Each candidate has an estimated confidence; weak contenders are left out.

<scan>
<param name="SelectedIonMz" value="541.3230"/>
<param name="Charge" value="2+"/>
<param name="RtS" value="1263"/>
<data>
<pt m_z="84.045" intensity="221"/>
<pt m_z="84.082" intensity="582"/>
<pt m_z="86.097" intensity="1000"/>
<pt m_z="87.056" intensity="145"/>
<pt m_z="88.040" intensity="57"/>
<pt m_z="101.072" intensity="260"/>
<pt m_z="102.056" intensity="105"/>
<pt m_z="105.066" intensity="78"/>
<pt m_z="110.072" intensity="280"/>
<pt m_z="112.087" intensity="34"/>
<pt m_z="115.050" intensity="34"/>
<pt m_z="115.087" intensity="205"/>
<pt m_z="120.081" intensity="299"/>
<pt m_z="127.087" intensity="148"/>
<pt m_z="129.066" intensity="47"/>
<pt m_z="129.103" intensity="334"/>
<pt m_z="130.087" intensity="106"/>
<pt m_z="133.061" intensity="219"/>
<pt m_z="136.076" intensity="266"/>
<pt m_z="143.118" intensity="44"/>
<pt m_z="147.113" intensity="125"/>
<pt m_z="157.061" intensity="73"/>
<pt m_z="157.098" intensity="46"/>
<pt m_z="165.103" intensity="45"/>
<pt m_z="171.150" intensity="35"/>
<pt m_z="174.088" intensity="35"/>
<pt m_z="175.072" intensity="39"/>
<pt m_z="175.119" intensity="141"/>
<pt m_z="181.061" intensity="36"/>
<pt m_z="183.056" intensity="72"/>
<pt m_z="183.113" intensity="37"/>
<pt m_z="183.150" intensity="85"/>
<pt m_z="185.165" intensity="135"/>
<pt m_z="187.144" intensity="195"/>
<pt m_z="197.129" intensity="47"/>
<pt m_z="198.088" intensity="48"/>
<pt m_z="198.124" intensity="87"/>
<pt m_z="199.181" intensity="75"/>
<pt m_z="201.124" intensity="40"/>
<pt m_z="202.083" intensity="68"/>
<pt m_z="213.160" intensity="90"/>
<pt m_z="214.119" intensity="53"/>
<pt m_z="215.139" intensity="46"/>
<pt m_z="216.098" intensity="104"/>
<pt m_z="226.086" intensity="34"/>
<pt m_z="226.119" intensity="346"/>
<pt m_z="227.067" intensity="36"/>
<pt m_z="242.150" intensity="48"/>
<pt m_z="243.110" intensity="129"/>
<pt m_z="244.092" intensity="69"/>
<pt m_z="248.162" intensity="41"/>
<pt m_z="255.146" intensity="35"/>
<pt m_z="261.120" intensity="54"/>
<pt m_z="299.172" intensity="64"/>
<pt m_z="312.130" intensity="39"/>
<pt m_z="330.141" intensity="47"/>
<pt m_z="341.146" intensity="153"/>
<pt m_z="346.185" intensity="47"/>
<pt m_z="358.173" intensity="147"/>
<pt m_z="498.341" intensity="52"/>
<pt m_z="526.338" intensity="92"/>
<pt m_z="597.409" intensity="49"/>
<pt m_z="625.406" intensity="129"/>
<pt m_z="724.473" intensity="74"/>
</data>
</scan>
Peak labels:
133.061,y1 +N
261.120,y2 +Q
358.173,y3 +P
526.338,b5
625.406,b6 +V
724.473,b7 +V
115.050,y1-H2O
243.110,y2-H2O
244.092,y2-NH3
341.146,y3-NH3
498.341,a5
597.409,a6
299.172,internal GQL
84.045,immonium Q-NH3
84.082,immonium K-NH3
86.097,immonium L/I
87.056,immonium N
101.072,immonium Q
Proposed sequence: KGQLVVVPQN (probable)
Mods: none
Formula: C48H84N14O14
Precursor error: +2.1 ppm
Share of listed intensity explained: 44%
Peptide ends: one end was not made by the enzyme

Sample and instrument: Digestion enzyme: trypsin. These are HCD spectra.